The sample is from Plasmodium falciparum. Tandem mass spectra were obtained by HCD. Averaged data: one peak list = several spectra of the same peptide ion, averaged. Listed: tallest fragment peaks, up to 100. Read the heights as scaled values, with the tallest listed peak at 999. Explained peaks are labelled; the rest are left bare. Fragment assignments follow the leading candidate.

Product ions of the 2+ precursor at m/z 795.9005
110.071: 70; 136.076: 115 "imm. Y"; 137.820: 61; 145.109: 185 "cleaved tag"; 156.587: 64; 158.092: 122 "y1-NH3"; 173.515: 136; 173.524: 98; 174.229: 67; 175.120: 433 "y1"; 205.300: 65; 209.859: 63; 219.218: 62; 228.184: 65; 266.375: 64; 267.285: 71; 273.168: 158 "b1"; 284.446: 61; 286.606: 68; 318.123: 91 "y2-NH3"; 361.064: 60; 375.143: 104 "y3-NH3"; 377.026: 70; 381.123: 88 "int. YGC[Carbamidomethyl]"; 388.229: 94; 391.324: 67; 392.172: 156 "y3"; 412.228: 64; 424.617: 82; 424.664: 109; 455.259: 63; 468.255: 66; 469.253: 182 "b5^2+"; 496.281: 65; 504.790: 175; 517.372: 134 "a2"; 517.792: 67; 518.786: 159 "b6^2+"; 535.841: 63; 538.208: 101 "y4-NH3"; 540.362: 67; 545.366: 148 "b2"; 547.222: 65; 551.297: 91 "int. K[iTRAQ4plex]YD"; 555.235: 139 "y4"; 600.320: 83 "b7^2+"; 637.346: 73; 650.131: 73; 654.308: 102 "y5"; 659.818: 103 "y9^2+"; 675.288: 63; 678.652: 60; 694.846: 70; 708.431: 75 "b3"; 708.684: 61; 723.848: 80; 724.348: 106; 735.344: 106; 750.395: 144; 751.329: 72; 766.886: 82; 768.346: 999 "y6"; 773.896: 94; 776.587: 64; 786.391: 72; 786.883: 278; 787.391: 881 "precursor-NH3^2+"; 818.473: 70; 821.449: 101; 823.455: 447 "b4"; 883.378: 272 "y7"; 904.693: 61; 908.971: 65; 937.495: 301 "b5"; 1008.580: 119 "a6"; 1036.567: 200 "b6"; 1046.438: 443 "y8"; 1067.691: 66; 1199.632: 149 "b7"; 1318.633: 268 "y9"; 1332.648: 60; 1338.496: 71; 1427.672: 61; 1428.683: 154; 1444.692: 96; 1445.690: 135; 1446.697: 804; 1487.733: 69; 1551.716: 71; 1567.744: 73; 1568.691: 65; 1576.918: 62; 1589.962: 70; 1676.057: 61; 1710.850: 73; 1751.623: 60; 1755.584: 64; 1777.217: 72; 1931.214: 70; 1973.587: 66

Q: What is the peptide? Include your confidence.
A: {"[iTRAQ4plex]-QK[iTRAQ4plex]YDNVYGC[Carbamidomethyl]R": 0.99}

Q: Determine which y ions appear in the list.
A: y1, y3, y4, y5, y6, y7, y8 and y9.

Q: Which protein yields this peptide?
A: Adenosylhomocysteinase (PFE1050w, P50250), residues 231 to 240.

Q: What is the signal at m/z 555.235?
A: m/z 555.235 is due to y4, that is, the last 4 residues (YGCR), charge 1+.